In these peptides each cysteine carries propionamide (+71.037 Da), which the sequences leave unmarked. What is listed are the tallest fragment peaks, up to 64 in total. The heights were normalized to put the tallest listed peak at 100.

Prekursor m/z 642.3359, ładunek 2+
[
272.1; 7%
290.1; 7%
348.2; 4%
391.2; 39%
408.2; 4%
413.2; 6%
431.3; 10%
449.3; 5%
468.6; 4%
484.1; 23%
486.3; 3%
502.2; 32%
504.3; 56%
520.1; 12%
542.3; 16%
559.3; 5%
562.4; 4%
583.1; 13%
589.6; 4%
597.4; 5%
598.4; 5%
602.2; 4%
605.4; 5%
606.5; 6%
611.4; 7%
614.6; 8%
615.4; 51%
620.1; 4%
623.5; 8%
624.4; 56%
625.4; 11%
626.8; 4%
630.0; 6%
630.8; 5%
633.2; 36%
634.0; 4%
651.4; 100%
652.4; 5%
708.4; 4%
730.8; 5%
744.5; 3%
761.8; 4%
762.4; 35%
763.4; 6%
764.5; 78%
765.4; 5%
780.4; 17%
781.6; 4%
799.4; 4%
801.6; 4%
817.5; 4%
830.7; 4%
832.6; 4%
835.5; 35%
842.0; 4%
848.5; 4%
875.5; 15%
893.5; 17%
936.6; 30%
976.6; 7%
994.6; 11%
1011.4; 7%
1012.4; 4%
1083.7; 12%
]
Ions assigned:
651.4 → y5
764.5 → y6
504.3 → y4
615.4 → b6-H2O
391.2 → y3
633.2 → precursor-H2O 2+
835.5 → y7
762.4 → b7-H2O
502.2 → b5-H2O
936.6 → y8
780.4 → b7
893.5 → b8
542.3 → y9 2+
875.5 → b8-H2O
1083.7 → y9
994.6 → b9
431.3 → b4-H2O
290.1 → y2
272.1 → y2-H2O
763.4 → b7-H2O M+1
765.4 → y6 M+1
605.4 → a6
449.3 → b4
652.4 → y5 M+1
348.2 → b3
817.5 → y7-H2O
781.6 → b7 M+1
486.3 → y4-H2O
Call: EAFTALFITDR [99%]
Modified residues: none | Calculated mass: 1282.6558 Da | Precursor mass error: +1.2 ppm | Matched intensity: 71% | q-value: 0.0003 | Observed mass: 1282.657 Da

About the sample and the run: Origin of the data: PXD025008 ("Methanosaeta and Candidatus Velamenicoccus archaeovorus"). Sample conditions: run type: fraction series; organism: Methanosaeta and Candidatus Velamenicoccus archaeovorus (enrichment culture); material: cells; medium: methanogenic medium with limonene as carbon source; extract: 10 000 S pellet (10kS cells); fraction: gel slice 10. Digestion protease: trypsin. Instrument: LTQ Orbitrap Velos (fragmentation by CID). Low-resolution MS/MS; allow 0.5 m/z on fragment masses.